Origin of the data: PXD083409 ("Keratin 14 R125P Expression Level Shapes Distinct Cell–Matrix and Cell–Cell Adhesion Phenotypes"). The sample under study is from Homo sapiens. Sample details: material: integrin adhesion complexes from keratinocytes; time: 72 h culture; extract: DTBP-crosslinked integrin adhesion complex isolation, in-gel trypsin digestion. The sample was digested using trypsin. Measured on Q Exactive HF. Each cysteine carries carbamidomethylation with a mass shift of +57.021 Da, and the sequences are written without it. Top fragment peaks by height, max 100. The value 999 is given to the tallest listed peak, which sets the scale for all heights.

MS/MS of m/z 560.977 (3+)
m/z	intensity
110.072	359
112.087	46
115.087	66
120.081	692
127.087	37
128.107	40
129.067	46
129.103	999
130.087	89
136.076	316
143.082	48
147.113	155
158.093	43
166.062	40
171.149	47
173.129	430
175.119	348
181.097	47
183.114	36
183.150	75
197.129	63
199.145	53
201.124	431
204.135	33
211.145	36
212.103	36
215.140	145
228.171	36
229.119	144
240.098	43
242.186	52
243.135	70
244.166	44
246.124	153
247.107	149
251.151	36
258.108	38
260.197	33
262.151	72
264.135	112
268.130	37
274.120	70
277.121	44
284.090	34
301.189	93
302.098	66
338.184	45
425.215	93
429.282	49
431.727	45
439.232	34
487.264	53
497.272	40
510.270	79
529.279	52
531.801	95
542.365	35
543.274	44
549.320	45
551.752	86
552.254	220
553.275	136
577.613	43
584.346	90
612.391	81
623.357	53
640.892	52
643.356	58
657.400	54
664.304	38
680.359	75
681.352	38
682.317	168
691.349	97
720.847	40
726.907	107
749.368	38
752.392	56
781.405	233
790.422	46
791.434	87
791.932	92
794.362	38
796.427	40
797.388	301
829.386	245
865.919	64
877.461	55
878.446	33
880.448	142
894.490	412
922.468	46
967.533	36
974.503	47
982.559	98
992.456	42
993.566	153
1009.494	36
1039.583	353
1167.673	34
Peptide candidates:
#1 VEGDLKGPEVDIKGPK | low
#2 VEGDLKGPEVDLKGPK | low
Precursor neutral mass: 1679.909 Da
Peaks accounted for for the first candidate:
m/z 129.103: y1-H2O
m/z 130.087: y1-NH3
m/z 147.113: y1
m/z 201.124: a2
m/z 229.119: b2
m/z 244.166: y2
m/z 268.130: b3-H2O
m/z 301.189: y3
m/z 429.282: y4
m/z 542.365: y5
m/z 584.346: y11++
m/z 640.892: y12++
m/z 657.400: y6
m/z 681.352: b7-H2O
m/z 726.907: y14++
m/z 791.434: y15++
m/z 791.932: y15++ isotope
m/z 796.427: b8
m/z 982.559: y9
m/z 1039.583: y10
m/z 1167.673: y11